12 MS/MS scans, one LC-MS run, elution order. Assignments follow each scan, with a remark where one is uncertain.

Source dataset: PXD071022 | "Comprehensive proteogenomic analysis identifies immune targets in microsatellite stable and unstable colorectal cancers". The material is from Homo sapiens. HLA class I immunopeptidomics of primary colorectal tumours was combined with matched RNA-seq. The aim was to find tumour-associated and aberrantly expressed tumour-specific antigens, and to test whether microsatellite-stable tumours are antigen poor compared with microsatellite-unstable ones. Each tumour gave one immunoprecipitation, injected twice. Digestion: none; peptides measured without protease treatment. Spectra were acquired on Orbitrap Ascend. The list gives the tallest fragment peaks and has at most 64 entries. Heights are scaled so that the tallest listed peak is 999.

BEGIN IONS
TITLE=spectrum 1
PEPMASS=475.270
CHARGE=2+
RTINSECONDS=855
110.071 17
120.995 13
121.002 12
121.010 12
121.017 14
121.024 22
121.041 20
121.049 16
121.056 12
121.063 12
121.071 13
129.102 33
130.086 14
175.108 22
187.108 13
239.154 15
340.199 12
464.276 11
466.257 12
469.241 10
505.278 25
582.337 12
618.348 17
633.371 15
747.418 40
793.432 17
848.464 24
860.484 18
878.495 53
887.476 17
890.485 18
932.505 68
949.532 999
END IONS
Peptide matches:
1. RAPRGPAGPA: 85%
Backbone bonds with an ion: 4 of 9
Fragment matches: 187.11: y(2), 464.28: b(4)-NH3, 466.26: p-H2O(2+), 469.24: y(6), 618.35: b(6)-NH3, 793.43: y(9), 860.48: b(9), 949.53: p

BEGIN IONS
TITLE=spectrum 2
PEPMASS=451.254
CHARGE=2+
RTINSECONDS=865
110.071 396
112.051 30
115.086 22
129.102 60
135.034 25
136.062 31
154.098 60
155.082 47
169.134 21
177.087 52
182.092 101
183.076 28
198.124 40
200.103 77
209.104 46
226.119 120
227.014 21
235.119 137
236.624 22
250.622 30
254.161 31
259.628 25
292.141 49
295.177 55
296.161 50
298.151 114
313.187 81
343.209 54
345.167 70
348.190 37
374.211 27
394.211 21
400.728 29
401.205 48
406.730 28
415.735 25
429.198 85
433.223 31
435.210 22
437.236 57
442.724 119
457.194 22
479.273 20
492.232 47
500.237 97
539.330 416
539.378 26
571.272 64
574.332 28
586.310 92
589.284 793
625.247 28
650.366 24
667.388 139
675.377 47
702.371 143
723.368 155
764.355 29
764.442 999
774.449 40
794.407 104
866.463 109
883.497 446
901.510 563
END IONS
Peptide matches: none found

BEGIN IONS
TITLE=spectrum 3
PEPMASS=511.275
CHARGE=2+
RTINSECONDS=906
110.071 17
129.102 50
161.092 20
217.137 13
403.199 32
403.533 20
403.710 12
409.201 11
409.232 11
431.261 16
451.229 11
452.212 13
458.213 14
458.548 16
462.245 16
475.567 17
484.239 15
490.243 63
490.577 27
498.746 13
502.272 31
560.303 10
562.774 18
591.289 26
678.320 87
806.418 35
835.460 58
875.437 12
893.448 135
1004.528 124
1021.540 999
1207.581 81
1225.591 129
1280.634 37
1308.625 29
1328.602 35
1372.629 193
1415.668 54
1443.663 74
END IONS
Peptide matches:
1. KSKSETRW: 99%
Backbone bonds with an ion: 6 of 7
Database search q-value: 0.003
Fragment matches: 403.71: y(6)(2+), 409.23: b(7)(2+), 431.26: b(4), 462.25: y(3), 502.27: p-H2O(2+), 560.30: b(5), 591.29: y(4), 678.32: y(5), 806.42: y(6), 875.44: y(7)-H2O, 893.45: y(7), 1021.54: p

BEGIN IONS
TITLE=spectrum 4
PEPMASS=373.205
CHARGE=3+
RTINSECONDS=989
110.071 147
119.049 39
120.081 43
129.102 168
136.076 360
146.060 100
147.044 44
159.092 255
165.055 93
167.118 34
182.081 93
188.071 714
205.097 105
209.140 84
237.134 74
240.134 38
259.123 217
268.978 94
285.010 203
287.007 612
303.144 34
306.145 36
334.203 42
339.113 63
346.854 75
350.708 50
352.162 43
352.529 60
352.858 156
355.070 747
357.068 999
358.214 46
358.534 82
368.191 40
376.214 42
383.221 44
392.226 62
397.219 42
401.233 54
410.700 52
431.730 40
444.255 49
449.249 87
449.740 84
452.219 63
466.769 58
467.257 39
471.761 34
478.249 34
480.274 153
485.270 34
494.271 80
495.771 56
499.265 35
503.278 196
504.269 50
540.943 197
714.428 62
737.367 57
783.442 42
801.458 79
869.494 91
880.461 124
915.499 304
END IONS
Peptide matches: no confident match

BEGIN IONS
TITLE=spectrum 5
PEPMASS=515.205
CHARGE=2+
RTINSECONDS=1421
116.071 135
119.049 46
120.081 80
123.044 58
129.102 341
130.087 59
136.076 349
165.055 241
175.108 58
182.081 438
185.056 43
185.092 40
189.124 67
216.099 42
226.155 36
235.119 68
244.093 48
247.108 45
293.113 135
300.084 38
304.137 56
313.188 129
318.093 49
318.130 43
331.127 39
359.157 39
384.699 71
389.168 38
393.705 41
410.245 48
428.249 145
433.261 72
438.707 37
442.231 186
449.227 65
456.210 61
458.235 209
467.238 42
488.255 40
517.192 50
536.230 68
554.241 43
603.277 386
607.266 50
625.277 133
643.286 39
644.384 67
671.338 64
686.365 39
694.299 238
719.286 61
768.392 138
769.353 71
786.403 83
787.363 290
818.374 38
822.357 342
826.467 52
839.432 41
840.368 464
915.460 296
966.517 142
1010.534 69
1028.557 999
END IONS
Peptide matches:
1. TTDASNEEY: 80%
Fragment matches: 136.08: imm(Y), 175.11: a(2), 182.08: y(1), 185.09: b(2)-H2O, 293.11: y(2)-H2O, 318.13: b(3), 389.17: b(4), 719.29: b(7)
Likely co-fragmented peptide: FPKDDPSKP (2+, m/z 515.76): 116.07: y(1), 428.25: y(4), 603.28: b(5), 786.40: y(7), 787.36: b(7), 915.46: b(8)

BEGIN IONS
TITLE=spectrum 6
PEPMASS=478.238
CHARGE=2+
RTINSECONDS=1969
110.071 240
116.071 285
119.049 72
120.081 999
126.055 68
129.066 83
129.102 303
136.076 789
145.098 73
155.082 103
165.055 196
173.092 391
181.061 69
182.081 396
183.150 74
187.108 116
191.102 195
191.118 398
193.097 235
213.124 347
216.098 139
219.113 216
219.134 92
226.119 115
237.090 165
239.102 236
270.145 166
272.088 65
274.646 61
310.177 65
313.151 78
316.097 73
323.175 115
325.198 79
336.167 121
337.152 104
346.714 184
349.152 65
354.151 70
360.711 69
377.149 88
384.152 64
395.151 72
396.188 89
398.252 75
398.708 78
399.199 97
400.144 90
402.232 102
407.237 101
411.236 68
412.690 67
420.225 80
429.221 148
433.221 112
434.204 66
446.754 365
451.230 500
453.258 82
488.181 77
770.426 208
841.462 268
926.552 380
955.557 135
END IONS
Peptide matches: not identified

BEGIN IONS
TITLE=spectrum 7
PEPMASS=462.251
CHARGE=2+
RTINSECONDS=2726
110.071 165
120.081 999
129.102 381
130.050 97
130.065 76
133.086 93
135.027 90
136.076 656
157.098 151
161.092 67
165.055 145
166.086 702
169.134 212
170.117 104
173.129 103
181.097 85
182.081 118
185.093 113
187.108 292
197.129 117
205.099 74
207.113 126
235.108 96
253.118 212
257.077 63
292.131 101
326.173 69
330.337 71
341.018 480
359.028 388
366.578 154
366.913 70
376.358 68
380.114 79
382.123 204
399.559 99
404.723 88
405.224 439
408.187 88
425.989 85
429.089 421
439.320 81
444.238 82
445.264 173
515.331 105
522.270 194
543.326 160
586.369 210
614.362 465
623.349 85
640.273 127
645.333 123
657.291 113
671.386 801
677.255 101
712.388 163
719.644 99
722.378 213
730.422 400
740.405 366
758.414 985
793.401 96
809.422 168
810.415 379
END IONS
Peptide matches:
1. ISRSVAGSF: 90%
Backbone bonds with an ion: 5 of 8
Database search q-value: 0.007
Fragment matches: 120.08: imm(F), 166.09: y(1), 173.13: a(2), 235.11: y(2)-H2O, 253.12: y(2), 292.13: y(3)-H2O, 515.33: a(5), 543.33: b(5), 586.37: a(6), 614.36: b(6), 671.39: b(7), 730.42: a(8), 740.41: b(8)-H2O, 758.41: b(8), 810.42: y(8)

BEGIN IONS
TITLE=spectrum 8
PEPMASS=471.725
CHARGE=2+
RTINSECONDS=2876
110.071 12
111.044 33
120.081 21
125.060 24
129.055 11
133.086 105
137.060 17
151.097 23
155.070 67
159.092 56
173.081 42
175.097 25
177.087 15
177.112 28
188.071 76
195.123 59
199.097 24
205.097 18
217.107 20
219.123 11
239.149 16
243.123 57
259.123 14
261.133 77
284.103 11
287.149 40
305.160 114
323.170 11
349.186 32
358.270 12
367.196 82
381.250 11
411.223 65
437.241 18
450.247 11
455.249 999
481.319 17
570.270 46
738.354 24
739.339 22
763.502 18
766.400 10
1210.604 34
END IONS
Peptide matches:
1. AAHGISSNW: 40%
Fragment matches: 110.07: imm(H), 159.09: imm(W), 205.10: y(1), 450.25: b(5), 738.35: b(8)

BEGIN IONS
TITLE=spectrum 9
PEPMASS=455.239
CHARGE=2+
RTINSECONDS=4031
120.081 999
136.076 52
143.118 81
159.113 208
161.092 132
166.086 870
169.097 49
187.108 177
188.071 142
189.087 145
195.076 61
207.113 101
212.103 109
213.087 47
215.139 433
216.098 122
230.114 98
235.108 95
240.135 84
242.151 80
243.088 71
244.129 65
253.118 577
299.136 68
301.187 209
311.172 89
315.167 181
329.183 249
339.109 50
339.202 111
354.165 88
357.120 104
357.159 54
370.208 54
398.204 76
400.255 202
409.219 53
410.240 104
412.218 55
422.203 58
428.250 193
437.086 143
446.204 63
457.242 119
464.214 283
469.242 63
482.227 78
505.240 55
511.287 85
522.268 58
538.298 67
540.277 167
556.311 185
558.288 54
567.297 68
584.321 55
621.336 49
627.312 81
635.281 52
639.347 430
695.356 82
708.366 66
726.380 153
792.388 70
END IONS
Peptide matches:
1. VSAGIQTSF: 98%
Backbone bonds with an ion: 6 of 8
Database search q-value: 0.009
Fragment matches: 120.08: imm(F), 159.11: a(2), 161.09: int(TS-CO), 166.09: y(1), 169.10: b(2)-H2O, 187.11: b(2), 189.09: int(TS), 212.10: int(QT-H2O), 216.10: int(SAG), 230.11: int(QT), 235.11: y(2)-H2O, 240.14: b(3)-H2O, 242.15: int(IQ), 253.12: y(2), 315.17: b(4), 329.18: int(SAGI), 354.17: y(3), 370.21: int(AGIQ), 400.26: a(5), 410.24: b(5)-H2O, 428.25: b(5), 464.21: y(4)-H2O, 482.23: y(4), 538.30: b(6)-H2O, 556.31: b(6), 639.35: b(7)-H2O, 726.38: b(8)-H2O, 792.39: y(8)-H2O

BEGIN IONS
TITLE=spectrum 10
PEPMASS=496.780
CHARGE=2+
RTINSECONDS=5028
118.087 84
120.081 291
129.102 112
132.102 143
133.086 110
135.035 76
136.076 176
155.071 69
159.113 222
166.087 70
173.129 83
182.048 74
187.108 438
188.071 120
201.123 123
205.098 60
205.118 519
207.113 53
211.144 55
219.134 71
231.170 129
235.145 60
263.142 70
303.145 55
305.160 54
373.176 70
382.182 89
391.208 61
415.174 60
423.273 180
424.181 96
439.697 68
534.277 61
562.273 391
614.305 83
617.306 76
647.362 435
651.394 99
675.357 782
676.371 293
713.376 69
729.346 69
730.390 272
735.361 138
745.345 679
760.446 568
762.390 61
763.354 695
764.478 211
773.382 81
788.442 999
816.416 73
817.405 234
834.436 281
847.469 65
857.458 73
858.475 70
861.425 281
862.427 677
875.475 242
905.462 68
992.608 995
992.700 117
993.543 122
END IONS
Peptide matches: no peptide assigned

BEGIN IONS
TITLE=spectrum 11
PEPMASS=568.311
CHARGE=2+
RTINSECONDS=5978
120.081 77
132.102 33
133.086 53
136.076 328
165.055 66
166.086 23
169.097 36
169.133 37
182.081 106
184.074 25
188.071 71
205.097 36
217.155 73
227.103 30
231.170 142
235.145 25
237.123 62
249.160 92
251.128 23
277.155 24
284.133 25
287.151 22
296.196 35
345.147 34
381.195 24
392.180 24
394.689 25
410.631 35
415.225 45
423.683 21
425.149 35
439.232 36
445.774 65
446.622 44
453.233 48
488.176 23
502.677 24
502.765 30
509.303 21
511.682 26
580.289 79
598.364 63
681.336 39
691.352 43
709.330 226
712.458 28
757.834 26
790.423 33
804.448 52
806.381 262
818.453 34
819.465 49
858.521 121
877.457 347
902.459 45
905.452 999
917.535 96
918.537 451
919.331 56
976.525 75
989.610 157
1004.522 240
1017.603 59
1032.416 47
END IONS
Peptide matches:
1. FRFEEPVVL: 90%
Backbone bonds with an ion: 5 of 8
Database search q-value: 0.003
Fragment matches: 120.08: imm(F), 132.10: y(1), 231.17: y(2), 287.15: b(2)-NH3, 296.20: int(PVV), 394.69: b(6)-H2O(2+), 453.23: b(7)(2+), 502.77: b(8)(2+), 580.29: b(4), 681.34: a(5), 709.33: b(5), 806.38: b(6), 877.46: a(7), 905.45: b(7), 976.53: a(8), 1004.52: b(8)

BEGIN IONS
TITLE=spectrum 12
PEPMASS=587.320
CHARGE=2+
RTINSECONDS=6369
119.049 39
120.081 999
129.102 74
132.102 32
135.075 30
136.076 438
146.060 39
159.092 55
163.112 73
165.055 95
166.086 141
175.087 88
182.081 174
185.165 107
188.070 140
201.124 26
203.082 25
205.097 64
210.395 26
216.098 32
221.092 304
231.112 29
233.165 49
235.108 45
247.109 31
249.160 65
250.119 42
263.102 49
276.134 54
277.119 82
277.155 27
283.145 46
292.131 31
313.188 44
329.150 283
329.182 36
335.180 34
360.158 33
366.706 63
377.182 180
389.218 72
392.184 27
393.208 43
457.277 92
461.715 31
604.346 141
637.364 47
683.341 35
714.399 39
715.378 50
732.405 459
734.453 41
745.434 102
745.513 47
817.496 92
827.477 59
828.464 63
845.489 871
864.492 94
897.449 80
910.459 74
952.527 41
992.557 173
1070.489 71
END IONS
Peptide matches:
1. KSQIFQIFY: 95%
Backbone bonds with an ion: 5 of 8
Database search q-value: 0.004
Fragment matches: 120.08: imm(F), 136.08: imm(Y), 182.08: y(1), 216.10: int(SQ), 276.13: int(FQ), 329.15: y(2), 329.18: int(SQI), 366.71: b(6)(2+), 389.22: int(QIF), 457.28: b(4), 604.35: b(5), 714.40: b(6)-H2O, 715.38: b(6)-NH3, 732.41: b(6), 817.50: a(7), 827.48: b(7)-H2O, 828.46: b(7)-NH3, 845.49: b(7), 992.56: b(8)